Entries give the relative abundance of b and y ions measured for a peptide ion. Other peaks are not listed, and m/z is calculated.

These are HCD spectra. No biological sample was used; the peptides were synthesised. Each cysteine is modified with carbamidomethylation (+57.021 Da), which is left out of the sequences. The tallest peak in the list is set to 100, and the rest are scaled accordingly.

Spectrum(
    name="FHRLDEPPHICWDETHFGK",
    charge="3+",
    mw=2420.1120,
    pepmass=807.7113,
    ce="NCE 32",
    peaks={
    798.389: (100, "b6"),
    448.225: (95, "b7(2+)"),
    565.281: (80, "b9(2+)"),
    351.203: (65, "y3"),
    669.347: (65, "b5"),
    204.134: (45, "y2"),
    1179.489: (35, "y9"),
    496.751: (30, "b8(2+)"),
    916.912: (30, "b14(2+)"),
    967.436: (30, "b15(2+)"),
    147.113: (25, "y1"),
    812.372: (25, "y13(2+)"),
    852.391: (25, "b13(2+)"),
    285.135: (20, "b2"),
    621.823: (20, "b10(2+)"),
    701.838: (20, "b11(2+)"),
    1019.458: (20, "y8"),
    1292.573: (20, "y10"),
    335.177: (15, "b5(2+)"),
    488.262: (15, "y4"),
    718.352: (15, "y6"),
    895.442: (15, "b7"),
    1035.966: (15, "b16(2+)"),
    399.698: (10, "b6(2+)"),
    589.309: (10, "y5"),
    1129.554: (10, "b9"),
    763.846: (5, "y12(2+)"),
    833.379: (5, "y7")
}
)

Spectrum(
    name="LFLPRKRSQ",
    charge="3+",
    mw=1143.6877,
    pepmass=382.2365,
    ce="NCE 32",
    peaks={
    516.309: (100, "y8(2+)"),
    442.775: (40, "y7(2+)"),
    386.233: (16, "y6(2+)"),
    147.076: (15, "y1"),
    261.160: (6, "b2"),
    518.305: (5, "y4"),
    234.108: (2, "y2"),
    771.458: (2, "y6"),
    390.210: (1, "y3")
}
)

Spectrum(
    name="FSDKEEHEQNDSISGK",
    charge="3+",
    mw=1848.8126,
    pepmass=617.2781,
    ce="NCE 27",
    peaks={
    808.363: (100, "y14(2+)"),
    851.879: (100, "y15(2+)"),
    291.166: (67, "y3"),
    437.190: (67, "b7(2+)"),
    501.712: (67, "b8(2+)"),
    622.281: (67, "y11(2+)"),
    680.276: (33, "b11(2+)"),
    720.352: (33, "y7"),
    750.850: (33, "y13(2+)"),
    848.411: (33, "y8")
}
)

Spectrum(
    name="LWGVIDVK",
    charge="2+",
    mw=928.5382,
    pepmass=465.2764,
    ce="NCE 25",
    peaks={
    630.382: (100, "y6"),
    300.171: (31, "b2"),
    816.461: (21, "y7"),
    246.181: (14, "y2"),
    408.734: (6, "y7(2+)"),
    474.292: (6, "y4"),
    357.192: (4, "b3"),
    361.208: (3, "y3"),
    456.261: (3, "b4"),
    573.361: (3, "y5"),
    147.113: (2, "y1"),
    684.372: (2, "b6")
}
)

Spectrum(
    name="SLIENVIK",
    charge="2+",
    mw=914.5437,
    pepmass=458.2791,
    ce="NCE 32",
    peaks={
    715.435: (100, "y6"),
    602.351: (49, "y5"),
    201.123: (37, "b2"),
    473.308: (18, "y4"),
    260.197: (15, "y2"),
    147.113: (9, "y1"),
    359.265: (5, "y3"),
    358.221: (4, "y6(2+)"),
    314.207: (2, "b3"),
    828.519: (2, "y7")
}
)

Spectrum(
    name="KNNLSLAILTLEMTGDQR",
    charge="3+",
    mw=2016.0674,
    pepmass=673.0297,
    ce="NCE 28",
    peaks={
    836.357: (100, "y7"),
    707.314: (76, "y6"),
    576.274: (67, "y5"),
    854.509: (67, "b8"),
    475.226: (64, "y4"),
    303.178: (57, "y2"),
    741.425: (52, "b7"),
    949.441: (33, "y8"),
    967.594: (31, "b9"),
    1050.488: (29, "y9"),
    534.824: (21, "b10(2+)"),
    371.216: (19, "b7(2+)"),
    484.300: (19, "b9(2+)"),
    1068.641: (19, "b10"),
    175.119: (14, "y1"),
    670.388: (14, "b6"),
    427.758: (12, "b8(2+)"),
    418.204: (10, "y3"),
    1181.725: (10, "b11"),
    1163.573: (5, "y10"),
    655.888: (2, "b12(2+)"),
    1310.768: (2, "b12")
}
)

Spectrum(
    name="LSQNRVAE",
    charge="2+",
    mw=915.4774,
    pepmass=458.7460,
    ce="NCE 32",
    peaks={
    803.401: (100, "y7"),
    716.369: (52, "y6"),
    588.310: (31, "y5"),
    148.060: (17, "y1"),
    599.326: (13, "b5"),
    201.123: (12, "b2"),
    219.098: (12, "y2"),
    698.394: (9, "b6"),
    474.267: (5, "y4"),
    769.432: (5, "b7"),
    300.167: (4, "b5(2+)"),
    402.204: (1, "y7(2+)")
}
)

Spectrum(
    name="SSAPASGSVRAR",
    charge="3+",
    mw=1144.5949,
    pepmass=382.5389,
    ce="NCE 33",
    peaks={
    450.754: (100, "y9(2+)"),
    402.228: (64, "y8(2+)"),
    366.709: (30, "y7(2+)"),
    486.273: (24, "y10(2+)"),
    175.071: (12, "b2"),
    175.119: (9, "y1"),
    732.411: (9, "y7"),
    803.448: (8, "y8"),
    529.789: (7, "y11(2+)"),
    323.193: (5, "y6(2+)"),
    246.156: (3, "y2"),
    645.379: (3, "y6"),
    294.682: (1, "y5(2+)"),
    588.358: (1, "y5"),
    900.501: (1, "y9")
}
)

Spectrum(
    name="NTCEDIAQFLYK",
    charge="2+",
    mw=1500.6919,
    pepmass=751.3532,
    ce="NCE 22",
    peaks={
    769.424: (100, "y6"),
    643.808: (98, "y10(2+)"),
    1286.609: (69, "y10"),
    216.098: (61, "b2"),
    310.176: (56, "y2"),
    997.535: (54, "y8"),
    1126.578: (54, "y9"),
    570.329: (43, "y4"),
    694.332: (40, "y11(2+)"),
    698.387: (40, "y5"),
    882.508: (28, "y7"),
    423.260: (27, "y3"),
    733.282: (27, "b6"),
    620.198: (25, "b5"),
    147.113: (24, "y1"),
    376.129: (24, "b3"),
    505.171: (19, "b4"),
    804.319: (11, "b7"),
    1079.446: (10, "b9"),
    1192.530: (10, "b10"),
    932.378: (9, "b8"),
    1355.594: (5, "b11")
}
)